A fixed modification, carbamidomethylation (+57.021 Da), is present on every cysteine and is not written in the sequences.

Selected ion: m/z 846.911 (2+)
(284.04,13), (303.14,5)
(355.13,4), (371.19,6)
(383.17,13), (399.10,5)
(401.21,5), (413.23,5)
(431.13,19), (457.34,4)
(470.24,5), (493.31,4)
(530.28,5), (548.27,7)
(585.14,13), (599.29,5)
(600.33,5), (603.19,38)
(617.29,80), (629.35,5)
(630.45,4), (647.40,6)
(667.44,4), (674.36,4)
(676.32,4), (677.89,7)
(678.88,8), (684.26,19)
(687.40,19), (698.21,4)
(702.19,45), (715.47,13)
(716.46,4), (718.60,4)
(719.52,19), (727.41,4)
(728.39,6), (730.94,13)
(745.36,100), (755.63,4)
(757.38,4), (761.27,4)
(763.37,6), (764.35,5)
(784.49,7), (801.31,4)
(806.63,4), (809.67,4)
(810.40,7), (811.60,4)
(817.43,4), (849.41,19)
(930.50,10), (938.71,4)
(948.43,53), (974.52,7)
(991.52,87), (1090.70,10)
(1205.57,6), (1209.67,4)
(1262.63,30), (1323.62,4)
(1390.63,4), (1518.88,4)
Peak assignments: 303.14 (y2), 431.13 (y3), 617.29 (y4), 745.36 (y5), 991.52 (y7), 1090.70 (y8), 1205.57 (y9), 687.40 (y11^2+), 730.94 (y12^2+), 603.19 (b6), 702.19 (b7), 849.41 (b8), 948.43 (b9), 1262.63 (b11), 1390.63 (b12), 413.23 (y3-H2O), 599.29 (y4-H2O), 727.41 (y5-H2O), 728.39 (y5-NH3), 974.52 (y7-NH3), 399.10 (b4-H2O), 470.24 (b5-H2O), 585.14 (b6-H2O), 684.26 (b7-H2O), 930.50 (b9-H2O), 674.36 (a7)
Plausible peptides: {"[+27.9949]-GFSPADVFVQWQQR": 0.90}
Theoretical neutral mass: 1691.8056 Da
Matched intensity: 74%
Stretches of unproven order: G1-F2, P4-A5, Q13-R14

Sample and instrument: Species in the dataset: Mus musculus and Rattus norvegicus. Recorded for this sample: material: brain membrane fraction; treatment: affinity purification with anti-NRX1-3; method: Orbitrap Elite, CID top10. The sample was digested using trypsin. Fragment masses are of low resolution, good to about 0.5 m/z.